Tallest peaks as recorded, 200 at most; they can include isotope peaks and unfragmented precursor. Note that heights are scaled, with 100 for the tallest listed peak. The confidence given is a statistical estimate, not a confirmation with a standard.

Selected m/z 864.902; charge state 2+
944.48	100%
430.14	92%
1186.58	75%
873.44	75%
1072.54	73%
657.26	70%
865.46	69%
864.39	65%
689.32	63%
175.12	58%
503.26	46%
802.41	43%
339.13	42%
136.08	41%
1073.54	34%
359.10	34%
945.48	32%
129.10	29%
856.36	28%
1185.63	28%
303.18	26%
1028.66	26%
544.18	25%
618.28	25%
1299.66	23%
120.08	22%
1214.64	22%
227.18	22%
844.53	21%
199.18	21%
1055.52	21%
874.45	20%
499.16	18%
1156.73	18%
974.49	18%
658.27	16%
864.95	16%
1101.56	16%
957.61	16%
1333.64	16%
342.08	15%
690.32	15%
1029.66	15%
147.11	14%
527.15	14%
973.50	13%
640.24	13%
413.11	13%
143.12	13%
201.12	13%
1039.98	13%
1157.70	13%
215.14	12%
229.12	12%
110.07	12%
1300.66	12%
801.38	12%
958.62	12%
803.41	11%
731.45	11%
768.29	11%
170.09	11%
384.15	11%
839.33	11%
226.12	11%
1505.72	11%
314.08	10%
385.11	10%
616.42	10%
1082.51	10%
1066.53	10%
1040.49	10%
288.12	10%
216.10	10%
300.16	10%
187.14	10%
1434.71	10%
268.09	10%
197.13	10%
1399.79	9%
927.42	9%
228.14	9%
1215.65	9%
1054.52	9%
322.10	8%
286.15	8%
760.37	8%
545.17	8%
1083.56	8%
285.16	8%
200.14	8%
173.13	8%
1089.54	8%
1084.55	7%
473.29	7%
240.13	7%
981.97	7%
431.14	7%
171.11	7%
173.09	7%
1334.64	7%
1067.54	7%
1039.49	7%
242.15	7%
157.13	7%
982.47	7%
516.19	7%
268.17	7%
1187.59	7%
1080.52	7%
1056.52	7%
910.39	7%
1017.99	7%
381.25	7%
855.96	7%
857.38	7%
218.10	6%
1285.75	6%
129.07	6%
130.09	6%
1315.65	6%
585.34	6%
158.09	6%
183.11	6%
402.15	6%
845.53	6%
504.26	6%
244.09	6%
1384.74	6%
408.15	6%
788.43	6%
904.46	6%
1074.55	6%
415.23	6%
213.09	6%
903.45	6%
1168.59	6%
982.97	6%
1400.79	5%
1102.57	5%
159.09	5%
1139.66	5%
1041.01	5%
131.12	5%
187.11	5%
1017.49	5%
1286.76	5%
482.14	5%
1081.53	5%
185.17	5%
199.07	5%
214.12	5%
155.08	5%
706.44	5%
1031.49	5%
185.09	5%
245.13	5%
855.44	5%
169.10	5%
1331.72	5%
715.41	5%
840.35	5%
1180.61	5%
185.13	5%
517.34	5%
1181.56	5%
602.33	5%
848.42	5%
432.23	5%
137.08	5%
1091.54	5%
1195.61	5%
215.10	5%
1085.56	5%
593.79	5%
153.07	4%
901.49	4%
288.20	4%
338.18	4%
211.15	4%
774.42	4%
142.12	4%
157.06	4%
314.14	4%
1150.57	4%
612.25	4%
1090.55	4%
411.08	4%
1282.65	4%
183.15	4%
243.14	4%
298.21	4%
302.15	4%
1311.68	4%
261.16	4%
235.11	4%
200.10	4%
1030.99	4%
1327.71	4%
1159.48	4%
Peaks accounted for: 175.12 (y1 +R) | 303.18 (y2 +Q) | 432.23 (y3 +E) | 503.26 (y4 +A) | 618.28 (y5 +D) | 689.32 (y6 +A) | 802.41 (y7 +I) | 873.44 (y8 +A) | 856.36 (b7) | 158.09 (y1-NH3) | 286.15 (y2-NH3) | 855.44 (y8-H2O) | 839.33 (b7-NH3) | 300.16 (internal-DAI) | 504.26 (y4 M+1) | 690.32 (y6 M+1) | 803.41 (y7 M+1) | 874.45 (y8 M+1)
Leading candidate: (-17.03)-QC(+57.02)KNVQDAIADAEQR 98%
PTMs: cyclisation to pyroglutamate on the N-terminus and carbamidomethylation on C2; Calculated monoisotopic mass: 1727.7897 Da; Explained intensity: 17%; Backbone bonds with an ion: 8 of 14; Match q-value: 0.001; Protein match: Keratin, type II cytoskeletal 2 epidermal (KRT2, P35908); Protein's organism: Homo sapiens; Order taken from the database: Q1-D7

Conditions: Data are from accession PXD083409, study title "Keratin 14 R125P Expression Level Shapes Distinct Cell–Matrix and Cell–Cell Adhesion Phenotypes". The sample originates from Homo sapiens. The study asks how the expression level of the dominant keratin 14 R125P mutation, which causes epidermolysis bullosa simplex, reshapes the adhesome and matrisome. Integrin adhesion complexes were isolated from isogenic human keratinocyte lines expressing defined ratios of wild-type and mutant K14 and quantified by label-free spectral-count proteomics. The sample: material: integrin adhesion complexes from keratinocytes; time: 72 h culture; extract: DTBP-crosslinked integrin adhesion complex isolation, in-gel trypsin digestion. Cleaved with trypsin. MS/MS acquired on Q Exactive HF.